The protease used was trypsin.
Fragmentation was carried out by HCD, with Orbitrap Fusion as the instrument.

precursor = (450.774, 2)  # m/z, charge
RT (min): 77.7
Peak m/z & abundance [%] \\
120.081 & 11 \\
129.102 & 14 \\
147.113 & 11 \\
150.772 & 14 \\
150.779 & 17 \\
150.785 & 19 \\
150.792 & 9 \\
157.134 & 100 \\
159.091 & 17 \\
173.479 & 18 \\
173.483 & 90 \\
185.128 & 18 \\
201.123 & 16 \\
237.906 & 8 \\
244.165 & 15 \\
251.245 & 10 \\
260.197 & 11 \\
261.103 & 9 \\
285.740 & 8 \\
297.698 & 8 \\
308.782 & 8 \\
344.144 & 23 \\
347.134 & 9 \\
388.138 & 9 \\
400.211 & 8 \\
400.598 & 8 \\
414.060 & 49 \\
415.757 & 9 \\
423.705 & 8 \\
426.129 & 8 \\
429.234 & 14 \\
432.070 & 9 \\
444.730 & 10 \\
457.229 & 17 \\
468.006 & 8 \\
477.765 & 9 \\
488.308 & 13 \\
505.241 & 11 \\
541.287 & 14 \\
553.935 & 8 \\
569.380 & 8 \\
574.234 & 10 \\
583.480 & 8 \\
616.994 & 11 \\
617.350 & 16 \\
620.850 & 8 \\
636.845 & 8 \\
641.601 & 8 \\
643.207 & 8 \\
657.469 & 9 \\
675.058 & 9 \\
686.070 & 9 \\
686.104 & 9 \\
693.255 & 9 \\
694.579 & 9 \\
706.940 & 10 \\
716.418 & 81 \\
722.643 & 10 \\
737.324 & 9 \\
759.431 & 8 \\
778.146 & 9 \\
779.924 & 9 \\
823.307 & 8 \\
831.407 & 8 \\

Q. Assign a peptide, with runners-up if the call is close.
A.
1) AIVEDLIK: secure

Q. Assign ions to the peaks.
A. 157.134 -> a2, 716.418 -> y6, 344.144 -> internal VED, 185.128 -> b2, 457.229 -> internal IVED, 617.350 -> y5, 129.102 -> y1-18, 488.308 -> y4, 260.197 -> y2, 147.113 -> y1

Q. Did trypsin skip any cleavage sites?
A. It has none.

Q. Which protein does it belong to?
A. NAD-dependent epimerase/dehydratase (EZY22, A2PZD2), residues 148 to 155.

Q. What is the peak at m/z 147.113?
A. Ion y1 is the peak at m/z 147.113: the last residue (K), charge 1+.

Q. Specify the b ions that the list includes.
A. b2.